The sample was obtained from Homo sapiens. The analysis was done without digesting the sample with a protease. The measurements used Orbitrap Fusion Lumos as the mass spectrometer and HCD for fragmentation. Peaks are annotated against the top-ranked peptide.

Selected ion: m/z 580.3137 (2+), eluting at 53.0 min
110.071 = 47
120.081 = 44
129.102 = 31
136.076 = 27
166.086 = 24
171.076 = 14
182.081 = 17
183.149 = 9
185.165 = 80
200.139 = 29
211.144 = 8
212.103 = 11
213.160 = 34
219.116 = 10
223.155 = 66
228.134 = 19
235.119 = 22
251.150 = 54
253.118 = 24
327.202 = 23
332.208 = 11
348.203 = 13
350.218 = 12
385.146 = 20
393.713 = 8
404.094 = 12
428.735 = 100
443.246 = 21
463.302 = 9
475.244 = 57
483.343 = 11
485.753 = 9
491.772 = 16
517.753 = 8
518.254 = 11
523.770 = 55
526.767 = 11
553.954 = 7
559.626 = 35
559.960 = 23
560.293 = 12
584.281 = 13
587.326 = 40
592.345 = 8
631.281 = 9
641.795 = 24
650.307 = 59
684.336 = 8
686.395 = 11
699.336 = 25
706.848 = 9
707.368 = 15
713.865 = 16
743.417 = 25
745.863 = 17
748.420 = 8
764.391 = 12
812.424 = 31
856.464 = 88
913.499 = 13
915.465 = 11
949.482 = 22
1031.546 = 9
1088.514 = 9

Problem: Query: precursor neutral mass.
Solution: With 1.00728 as the proton mass, (m/z − 1.00728) × 2 = 1158.613 Da.

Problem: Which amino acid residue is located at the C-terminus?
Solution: That is tyrosine (Y).

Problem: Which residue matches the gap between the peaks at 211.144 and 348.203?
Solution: The gap is 137.059, which matches histidine (H), residue mass 137.059.

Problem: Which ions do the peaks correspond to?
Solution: 182.081: y1 +Y, 699.336: y5, 812.424: y6 +I, 949.482: y7 +H, 475.244: y7++, 523.770: y8++ +P, 211.144: b2 +IP, 348.203: b3 +H, 748.420: y6-CH4SO, 443.246: y7-CH4SO++, 491.772: y8-CH4SO++, 183.149: a2, 110.071: imm H, 136.076: imm Y

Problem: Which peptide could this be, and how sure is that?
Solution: IPHILKEM(ox)Y
Reliability: 0.99
Next best: none close
Probably mixed in: HIVLEDGTKM(ox)KGYSF/3 at m/z 580.96, with 166.086: y1, 251.150: b2, 253.118: y2, 350.218: b3, 463.302: b4, 592.345: b5, 707.368: b6, 764.391: b7